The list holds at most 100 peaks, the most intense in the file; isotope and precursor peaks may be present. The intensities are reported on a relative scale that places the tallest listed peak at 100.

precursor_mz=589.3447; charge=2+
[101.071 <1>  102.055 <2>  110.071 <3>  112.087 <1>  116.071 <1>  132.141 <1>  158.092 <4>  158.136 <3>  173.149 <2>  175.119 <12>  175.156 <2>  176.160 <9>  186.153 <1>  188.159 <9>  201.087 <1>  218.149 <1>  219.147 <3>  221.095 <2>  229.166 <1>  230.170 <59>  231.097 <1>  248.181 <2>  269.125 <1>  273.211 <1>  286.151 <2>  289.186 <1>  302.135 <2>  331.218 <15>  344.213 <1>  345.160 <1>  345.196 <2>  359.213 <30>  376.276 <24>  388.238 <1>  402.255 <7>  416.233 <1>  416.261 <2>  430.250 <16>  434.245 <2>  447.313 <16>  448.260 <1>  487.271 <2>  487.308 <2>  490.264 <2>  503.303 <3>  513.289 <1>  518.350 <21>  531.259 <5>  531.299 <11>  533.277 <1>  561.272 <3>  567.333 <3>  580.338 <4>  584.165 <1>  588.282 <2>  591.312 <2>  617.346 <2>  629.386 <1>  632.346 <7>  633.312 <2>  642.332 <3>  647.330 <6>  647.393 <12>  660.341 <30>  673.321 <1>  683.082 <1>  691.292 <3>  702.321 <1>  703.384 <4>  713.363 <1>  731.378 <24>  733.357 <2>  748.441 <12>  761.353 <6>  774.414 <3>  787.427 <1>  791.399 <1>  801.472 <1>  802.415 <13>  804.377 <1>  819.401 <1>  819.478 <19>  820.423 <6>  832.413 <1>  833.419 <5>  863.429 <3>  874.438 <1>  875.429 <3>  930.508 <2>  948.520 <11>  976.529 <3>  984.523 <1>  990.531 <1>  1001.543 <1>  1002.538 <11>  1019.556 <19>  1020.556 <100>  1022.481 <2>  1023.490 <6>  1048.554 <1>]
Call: (+229.16)-EATEAAK(+229.16)
Posterior probability: 99%
Elemental formula: C45[13C]8H90N10[15N]2O17
Monoisotopic mass: 1176.6756 Da
Mass error: -0.6 ppm
Bond coverage: 6 of 6
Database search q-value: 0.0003
Species: Homo sapiens
Observed mass: 1176.675 Da
Stretches of unproven order: none
Marked peaks:
230.170 tag ion
660.341 b4+
359.213 b1+
376.276 y1+
731.378 b5+
518.350 y3+
819.478 y6+
447.313 y2+
430.250 b2+
331.218 a1+
802.415 b6+
748.441 y5+
647.393 y4+
531.299 b3+
632.346 a4+
402.255 a2+
580.338 p-H2O++
703.384 a5+
642.332 b4-H2O+
503.303 a3+
302.135 int ATE
102.055 imm(E)
513.289 b3-H2O+
801.472 y6-H2O+
629.386 y4-H2O+
231.097 int TE
201.087 int EA
713.363 b5-H2O+

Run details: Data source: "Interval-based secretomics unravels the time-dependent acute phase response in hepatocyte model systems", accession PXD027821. The sample analysed here came from Homo sapiens. Sample conditions: material: secretome (cell culture supernatant). Proteins were cut into peptides with trypsin. The instrument used was Q Exactive.